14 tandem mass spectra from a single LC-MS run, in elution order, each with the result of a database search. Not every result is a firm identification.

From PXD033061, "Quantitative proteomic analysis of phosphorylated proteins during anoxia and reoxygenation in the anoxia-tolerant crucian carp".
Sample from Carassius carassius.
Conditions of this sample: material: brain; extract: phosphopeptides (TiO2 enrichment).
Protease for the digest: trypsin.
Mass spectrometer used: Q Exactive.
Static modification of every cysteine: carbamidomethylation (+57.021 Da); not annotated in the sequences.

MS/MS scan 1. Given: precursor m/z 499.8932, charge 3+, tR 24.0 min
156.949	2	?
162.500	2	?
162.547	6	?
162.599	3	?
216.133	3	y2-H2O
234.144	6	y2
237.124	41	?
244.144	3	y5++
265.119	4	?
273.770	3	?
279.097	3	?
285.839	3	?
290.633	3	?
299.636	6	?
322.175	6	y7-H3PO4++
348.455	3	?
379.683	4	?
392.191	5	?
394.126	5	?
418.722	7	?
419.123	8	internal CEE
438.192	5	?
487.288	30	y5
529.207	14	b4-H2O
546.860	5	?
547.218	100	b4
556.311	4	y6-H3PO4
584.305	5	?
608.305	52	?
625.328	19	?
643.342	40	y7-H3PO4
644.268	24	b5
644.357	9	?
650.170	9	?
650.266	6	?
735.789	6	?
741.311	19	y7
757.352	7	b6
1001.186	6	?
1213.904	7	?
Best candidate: KCEEPLSS[Phospho]PGVSK
ID confidence: fairly high, 90%
Runners-up: KCEEPLS[Phospho]SPGVSK (very low, 10%)
Elemental formula: C59H101N16O25PS | Explained intensity: 54% | Residues the ladder does not order: K1-E4, S7-S8, P9-V11, S12-K13

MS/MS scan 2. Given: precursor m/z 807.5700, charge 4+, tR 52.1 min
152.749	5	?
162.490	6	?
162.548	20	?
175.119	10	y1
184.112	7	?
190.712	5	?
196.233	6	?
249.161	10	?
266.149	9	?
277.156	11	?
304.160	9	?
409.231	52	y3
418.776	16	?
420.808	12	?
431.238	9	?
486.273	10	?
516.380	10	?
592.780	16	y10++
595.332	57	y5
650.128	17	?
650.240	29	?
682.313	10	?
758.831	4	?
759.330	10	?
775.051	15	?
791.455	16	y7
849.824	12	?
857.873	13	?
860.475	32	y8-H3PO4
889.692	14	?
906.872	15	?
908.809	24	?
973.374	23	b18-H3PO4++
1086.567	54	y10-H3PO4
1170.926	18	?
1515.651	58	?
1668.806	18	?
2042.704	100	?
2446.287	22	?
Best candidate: ANNPDHSTHS[Phospho]DAEEDDIDPES[Phospho]PVSVPHR
ID confidence: very low, 25%
Runners-up: ANNPDHS[Phospho]THSDAEEDDIDPES[Phospho]PVSVPHR (very low, 25%); ANNPDHST[Phospho]HSDAEEDDIDPES[Phospho]PVSVPHR (very low, 10%)

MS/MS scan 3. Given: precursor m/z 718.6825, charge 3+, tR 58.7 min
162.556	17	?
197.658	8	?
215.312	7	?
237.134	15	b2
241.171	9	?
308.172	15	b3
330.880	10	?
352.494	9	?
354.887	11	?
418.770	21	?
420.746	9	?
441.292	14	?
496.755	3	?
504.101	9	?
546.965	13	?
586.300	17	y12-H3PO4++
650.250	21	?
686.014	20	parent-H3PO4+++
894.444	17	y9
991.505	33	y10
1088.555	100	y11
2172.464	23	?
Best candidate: VHAYFAPVT[Phospho]PPPSVHGGGQR
ID confidence: fairly high, 90%
Elemental formula: C95H141N28O28P | Explained intensity: 54% | Residues the ladder does not order: V1-H2, Y4-T9, P12-R20

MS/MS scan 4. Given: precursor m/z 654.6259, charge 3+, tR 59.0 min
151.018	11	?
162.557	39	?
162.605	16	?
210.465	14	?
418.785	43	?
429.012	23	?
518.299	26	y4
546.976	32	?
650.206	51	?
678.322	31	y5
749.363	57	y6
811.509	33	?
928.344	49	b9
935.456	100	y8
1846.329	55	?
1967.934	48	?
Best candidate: KGSS[Phospho]GNTSEVSVACLTER
ID confidence: very low, 30%
Runners-up: KGS[Phospho]SGNTSEVSVACLTER (very low, 25%); KGSSGNT[Phospho]SEVSVACLTER (very low, 20%); KGSSGNTS[Phospho]EVSVACLTER (very low, 10%)

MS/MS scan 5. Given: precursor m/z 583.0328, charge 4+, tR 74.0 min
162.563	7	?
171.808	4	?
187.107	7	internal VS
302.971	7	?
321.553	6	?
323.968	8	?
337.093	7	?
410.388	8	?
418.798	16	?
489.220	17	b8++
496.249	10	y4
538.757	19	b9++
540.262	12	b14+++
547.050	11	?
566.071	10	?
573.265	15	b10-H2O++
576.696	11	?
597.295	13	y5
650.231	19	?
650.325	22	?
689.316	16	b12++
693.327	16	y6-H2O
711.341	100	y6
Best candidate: RKHSGS[Phospho]LMVSVDQLNTSFSR
ID confidence: low, 45%
Runners-up: RKHS[Phospho]GSLMVSVDQLNTSFSR (low, 40%)

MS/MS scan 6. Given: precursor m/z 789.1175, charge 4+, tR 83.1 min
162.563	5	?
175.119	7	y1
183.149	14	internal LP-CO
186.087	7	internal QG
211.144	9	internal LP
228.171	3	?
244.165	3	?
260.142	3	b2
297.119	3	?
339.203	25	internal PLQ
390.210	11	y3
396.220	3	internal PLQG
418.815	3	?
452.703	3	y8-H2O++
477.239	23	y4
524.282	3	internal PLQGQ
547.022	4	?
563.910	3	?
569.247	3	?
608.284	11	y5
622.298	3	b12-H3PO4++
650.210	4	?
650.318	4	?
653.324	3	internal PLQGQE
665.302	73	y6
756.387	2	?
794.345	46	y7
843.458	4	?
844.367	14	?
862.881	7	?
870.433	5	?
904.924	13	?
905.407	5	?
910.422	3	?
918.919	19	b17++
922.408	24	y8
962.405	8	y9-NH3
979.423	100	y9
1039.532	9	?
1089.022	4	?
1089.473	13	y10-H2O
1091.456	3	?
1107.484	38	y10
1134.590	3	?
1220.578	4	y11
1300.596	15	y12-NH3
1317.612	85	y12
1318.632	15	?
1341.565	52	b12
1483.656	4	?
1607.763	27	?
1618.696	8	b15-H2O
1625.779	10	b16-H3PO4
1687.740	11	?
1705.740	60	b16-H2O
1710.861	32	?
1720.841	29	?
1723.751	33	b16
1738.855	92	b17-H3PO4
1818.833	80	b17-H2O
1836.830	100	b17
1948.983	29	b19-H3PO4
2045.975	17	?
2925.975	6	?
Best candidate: KMS[Phospho]FEGAEGRPAPPTSLPLQGQEGMSSQR
ID confidence: high, 99%
Elemental formula: C129H210N39O47PS2 | Explained intensity: 80% | Residues the ladder does not order: K1-M2, S3-A12, P13-S16, S27-Q28

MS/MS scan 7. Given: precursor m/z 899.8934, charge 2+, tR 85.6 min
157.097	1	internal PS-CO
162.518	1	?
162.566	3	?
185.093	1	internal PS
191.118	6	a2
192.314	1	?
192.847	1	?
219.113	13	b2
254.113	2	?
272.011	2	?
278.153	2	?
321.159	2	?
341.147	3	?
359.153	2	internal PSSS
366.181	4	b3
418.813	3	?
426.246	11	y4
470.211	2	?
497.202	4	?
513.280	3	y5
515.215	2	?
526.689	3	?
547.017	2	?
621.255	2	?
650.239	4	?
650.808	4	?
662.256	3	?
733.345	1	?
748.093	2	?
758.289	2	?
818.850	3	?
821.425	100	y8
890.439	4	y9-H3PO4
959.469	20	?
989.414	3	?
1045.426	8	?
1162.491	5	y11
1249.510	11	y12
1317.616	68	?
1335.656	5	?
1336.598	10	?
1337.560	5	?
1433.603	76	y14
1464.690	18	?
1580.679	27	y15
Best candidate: FAFPSSSSS[Phospho]PPNSPGPR
ID confidence: fairly high, 95%
Elemental formula: C76H112N21O28P | Explained intensity: 58% | Residues the ladder does not order: F1-A2, P4-S5, S7-S9, P10-N12, P14-R17

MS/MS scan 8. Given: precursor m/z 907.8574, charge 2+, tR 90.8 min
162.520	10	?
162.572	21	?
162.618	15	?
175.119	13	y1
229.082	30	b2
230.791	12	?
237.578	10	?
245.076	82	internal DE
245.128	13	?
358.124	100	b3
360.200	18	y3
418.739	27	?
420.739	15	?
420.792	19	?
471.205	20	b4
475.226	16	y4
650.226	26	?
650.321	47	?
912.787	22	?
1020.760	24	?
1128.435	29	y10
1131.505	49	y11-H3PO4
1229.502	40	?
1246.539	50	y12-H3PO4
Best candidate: [Acetyl]-ADEIDTGNSS[Phospho]DLDNAR
ID confidence: low, 55%
Runners-up: [Acetyl]-ADEIDTGNS[Phospho]SDLDNAR (low, 45%)

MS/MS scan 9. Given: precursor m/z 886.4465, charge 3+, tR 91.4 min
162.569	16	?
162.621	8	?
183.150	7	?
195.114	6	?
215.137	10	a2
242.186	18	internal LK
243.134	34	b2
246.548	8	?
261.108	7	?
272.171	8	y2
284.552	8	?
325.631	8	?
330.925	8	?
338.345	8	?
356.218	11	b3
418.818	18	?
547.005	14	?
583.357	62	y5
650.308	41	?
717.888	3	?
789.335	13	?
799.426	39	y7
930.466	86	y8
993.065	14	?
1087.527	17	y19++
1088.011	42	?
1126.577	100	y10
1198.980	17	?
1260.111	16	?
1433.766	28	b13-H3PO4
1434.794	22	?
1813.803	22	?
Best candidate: LELKPIDKS[Phospho]PESNPVMTDTPIPR
ID confidence: medium, 75%
Runners-up: LELKPIDKSPES[Phospho]NPVMTDTPIPR (very low, 15%)

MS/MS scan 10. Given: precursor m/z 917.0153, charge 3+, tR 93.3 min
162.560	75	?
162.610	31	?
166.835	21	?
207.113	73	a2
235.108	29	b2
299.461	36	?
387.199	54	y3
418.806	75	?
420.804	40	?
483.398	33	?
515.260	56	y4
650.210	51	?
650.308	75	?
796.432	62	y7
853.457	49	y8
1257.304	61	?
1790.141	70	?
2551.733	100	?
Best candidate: AYATQMMPHS[Phospho]DDS[Phospho]GDEGPLAQPDR
ID confidence: very low, 25%
Runners-up: AYAT[Phospho]QMMPHSDDS[Phospho]GDEGPLAQPDR (very low, 20%); AYAT[Phospho]QMMPHS[Phospho]DDSGDEGPLAQPDR (very low, 15%)

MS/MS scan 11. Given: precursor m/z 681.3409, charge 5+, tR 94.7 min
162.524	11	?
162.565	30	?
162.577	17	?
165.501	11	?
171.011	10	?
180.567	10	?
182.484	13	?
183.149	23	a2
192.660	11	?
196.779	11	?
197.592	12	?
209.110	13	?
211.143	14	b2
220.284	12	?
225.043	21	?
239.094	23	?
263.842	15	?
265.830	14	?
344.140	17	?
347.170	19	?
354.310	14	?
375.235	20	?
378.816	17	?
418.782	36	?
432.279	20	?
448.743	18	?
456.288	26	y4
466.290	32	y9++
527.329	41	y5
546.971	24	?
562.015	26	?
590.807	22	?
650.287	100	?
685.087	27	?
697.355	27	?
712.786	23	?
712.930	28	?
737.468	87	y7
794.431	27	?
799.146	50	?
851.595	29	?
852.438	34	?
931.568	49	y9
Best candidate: LPPGKPSAGDVNRPFS[Phospho]PPVHSSS[Phospho]PPPLAPLAR
ID confidence: very low, 20%
Runners-up: LPPGKPS[Phospho]AGDVNRPFSPPVHSSS[Phospho]PPPLAPLAR (very low, 10%); LPPGKPSAGDVNRPFS[Phospho]PPVHS[Phospho]SSPPPLAPLAR (very low, 5%); LPPGKPS[Phospho]AGDVNRPFS[Phospho]PPVHSSSPPPLAPLAR (very low, 5%)

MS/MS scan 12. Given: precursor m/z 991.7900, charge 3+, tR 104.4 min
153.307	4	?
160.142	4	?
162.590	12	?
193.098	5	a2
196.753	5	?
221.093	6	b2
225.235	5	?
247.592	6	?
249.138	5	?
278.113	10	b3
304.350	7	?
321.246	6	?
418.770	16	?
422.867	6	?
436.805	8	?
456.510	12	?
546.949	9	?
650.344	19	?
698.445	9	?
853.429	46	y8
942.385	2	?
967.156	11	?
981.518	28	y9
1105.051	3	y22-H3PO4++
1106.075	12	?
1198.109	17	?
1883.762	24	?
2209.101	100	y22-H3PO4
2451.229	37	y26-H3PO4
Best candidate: GYGFGGGAGTLS[Phospho]MDTGEALGIKPAGQTSHR
ID confidence: very low, 30%
Runners-up: GYGFGGGAGT[Phospho]LSMDTGEALGIKPAGQTSHR (very low, 15%); GYGFGGGAGTLSMDT[Phospho]GEALGIKPAGQTSHR (very low, 15%)

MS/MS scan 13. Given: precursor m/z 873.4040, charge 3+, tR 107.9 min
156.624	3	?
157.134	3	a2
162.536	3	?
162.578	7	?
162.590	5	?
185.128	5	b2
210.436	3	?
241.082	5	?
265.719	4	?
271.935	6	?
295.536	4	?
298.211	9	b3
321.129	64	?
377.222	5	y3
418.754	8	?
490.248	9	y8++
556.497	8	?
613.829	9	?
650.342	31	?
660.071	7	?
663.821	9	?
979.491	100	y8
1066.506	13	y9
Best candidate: ALLLKQDS[Phospho]EEEESSPYDNIMVK
ID confidence: low, 40%
Runners-up: ALLLKQDSEEEES[Phospho]SPYDNIMVK (very low, 10%); ALLLKQDSEEEESS[Phospho]PYDNIMVK (very low, 10%)

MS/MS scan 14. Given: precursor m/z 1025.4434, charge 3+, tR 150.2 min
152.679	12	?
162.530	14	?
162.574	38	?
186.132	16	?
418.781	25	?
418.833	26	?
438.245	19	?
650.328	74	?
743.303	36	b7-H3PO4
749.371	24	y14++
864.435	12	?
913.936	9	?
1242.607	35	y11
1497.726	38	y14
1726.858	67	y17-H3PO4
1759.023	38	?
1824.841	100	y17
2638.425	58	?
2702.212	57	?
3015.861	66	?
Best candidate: VGS[Phospho]EECVFYVPDDASPGALEYVKAS[Phospho]PK
ID confidence: low, 40%
Runners-up: VGS[Phospho]EECVFYVPDDAS[Phospho]PGALEYVKASPK (very low, 15%)